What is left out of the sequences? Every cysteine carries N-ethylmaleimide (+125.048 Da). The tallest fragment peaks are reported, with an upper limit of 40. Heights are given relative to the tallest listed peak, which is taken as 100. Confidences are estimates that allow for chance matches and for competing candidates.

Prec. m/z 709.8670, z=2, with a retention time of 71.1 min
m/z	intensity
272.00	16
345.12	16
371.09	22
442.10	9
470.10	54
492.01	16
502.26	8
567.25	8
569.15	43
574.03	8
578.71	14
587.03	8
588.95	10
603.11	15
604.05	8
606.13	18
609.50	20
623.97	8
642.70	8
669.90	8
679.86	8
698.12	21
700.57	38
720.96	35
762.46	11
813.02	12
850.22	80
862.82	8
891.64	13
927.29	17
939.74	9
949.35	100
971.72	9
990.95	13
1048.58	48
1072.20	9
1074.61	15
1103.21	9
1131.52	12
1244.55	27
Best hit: GDVVVVEDNFGIR, 0.99
Modifications: none
Calculated mass: 1417.7201 Da
Bond coverage: 11 of 12
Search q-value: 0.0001
Neutral mass: 1417.719 Da
Order taken from the database: G1-D2
Peak annotations:
272.00	16	b3
345.12	16	y3
371.09	22	b4
442.10	9	a5
470.10	54	b5
492.01	16	y4
502.26	8	n/a
567.25	8	n/a
569.15	43	b6
574.03	8	y10^2
578.71	14	n/a
587.03	8	n/a
588.95	10	n/a
603.11	15	n/a
604.05	8	n/a
606.13	18	y5
609.50	20	n/a
623.97	8	y11^2
642.70	8	n/a
669.90	8	n/a
679.86	8	n/a
698.12	21	b7
700.57	38	precursor-H2O^2
720.96	35	y6
762.46	11	n/a
813.02	12	b8
850.22	80	y7
862.82	8	n/a
891.64	13	n/a
927.29	17	b9
939.74	9	n/a
949.35	100	y8
971.72	9	n/a
990.95	13	n/a
1048.58	48	y9
1072.20	9	n/a
1074.61	15	b10
1103.21	9	n/a
1131.52	12	b11
1244.55	27	b12

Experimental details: Digestion of the proteins employed trypsin. MS/MS on Orbitrap Fusion Lumos, fragmentation by CID. Fragment masses are of low resolution, good to about 0.5 m/z.